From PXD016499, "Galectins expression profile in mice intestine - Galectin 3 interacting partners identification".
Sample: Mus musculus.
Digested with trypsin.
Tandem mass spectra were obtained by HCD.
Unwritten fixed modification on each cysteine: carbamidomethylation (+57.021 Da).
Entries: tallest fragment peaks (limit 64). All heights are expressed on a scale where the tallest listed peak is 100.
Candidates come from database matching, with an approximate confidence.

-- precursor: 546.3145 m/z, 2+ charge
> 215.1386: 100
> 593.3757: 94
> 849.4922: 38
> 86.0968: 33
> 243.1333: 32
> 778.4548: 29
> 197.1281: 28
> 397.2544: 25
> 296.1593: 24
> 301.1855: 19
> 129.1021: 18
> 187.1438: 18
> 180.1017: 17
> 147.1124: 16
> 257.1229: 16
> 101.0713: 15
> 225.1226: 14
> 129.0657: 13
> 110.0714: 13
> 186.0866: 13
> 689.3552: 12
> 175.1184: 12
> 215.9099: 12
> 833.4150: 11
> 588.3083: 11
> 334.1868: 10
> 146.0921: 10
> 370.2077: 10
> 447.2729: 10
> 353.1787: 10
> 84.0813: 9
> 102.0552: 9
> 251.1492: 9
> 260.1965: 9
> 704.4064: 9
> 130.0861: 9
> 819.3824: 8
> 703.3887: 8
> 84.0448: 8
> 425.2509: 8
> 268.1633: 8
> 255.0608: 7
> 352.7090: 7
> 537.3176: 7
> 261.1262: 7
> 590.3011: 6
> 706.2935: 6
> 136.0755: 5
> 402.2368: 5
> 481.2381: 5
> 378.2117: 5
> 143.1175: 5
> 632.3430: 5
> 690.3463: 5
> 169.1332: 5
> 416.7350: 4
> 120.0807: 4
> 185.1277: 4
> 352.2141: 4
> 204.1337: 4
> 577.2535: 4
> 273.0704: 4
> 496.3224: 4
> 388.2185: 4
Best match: ELAGQPVHLK
Assignment confidence: high, 99%
Chemical formula: C49H82N14O14
Monoisotopic mass: 1090.6135 Da
Bonds covered: 7 of 9
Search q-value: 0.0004
Species: Mus musculus
Fragment matches: y1 = 147.1124, y2 = 260.1965, y3 = 397.2544, y4 = 496.3224, y5 = 593.3757, y7 = 778.4548, y8 = 849.4922, y8++ = 425.2509, b2 = 243.1333, y1-H2O = 129.1021, y1-NH3 = 130.0861, y6-NH3 = 704.4064, y6-NH3++ = 352.7090, y8-NH3++ = 416.7350, b2-H2O = 225.1226, b3-H2O = 296.1593, b4-H2O = 353.1787, b5-H2O = 481.2381, a1 = 102.0552, a2 = 215.1386, internal AG = 129.0657, internal PV-CO = 169.1332, internal LA = 185.1277, internal GQ = 186.0866, internal PV = 197.1281, internal HL = 251.1492, internal AGQ = 257.1229, internal PVH = 334.1868, internal LAGQ = 370.2077, internal PVHL = 447.2729, E-H2O immonium = 84.0448, K-NH3 immonium = 84.0813, L/I immonium = 86.0968, Q immonium = 101.0713, H immonium = 110.0714